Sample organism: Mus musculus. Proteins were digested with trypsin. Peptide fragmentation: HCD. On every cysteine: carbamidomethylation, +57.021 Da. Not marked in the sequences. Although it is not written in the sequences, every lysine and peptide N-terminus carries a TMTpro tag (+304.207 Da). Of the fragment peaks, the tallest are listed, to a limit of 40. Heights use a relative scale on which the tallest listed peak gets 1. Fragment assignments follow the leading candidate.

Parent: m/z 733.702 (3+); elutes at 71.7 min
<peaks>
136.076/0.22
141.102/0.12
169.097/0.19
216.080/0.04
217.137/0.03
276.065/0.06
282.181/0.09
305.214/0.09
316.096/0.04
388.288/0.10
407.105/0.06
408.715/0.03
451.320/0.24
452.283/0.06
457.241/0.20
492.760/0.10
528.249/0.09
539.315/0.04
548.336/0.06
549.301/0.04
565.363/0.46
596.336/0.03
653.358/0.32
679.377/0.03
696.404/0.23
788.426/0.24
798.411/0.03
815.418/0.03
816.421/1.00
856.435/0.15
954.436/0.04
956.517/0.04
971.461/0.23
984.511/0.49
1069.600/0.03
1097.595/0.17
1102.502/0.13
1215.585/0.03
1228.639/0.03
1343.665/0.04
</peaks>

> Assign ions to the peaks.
{"y1": 451.320, "y2": 565.363, "y3": 696.404, "y4": 856.435, "y5": 971.461, "y6": 1102.502, "y7": 1215.585, "b1": 452.283, "b2": 539.315, "b3": 596.336, "b4": 653.358, "b5": 816.421, "b7": 984.511, "b8": 1097.595, "b9": 1228.639, "b10": 1343.665, "y2-NH3": 548.336, "y3-NH3": 679.377, "y5-NH3": 954.436, "b5-H2O": 798.411, "a5": 788.426, "a7": 956.517, "a8": 1069.600, "int. PA-CO": 141.102, "int. PA": 169.097, "int. DC": 276.065, "int. PAL": 282.181, "int. MDC": 407.105, "int. PALMD": 528.249, "imm Y": 136.076, "tag ion": 305.214}

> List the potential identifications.
FSGGYPALMDCMNK
Est. probability: 99%
Other contenders: none close

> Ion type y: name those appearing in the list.
y1, y2, y3, y4, y5, y6 and y7.

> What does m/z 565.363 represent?
m/z 565.363 is assigned as y2, that is, the last 2 residues (NK), charge 1+.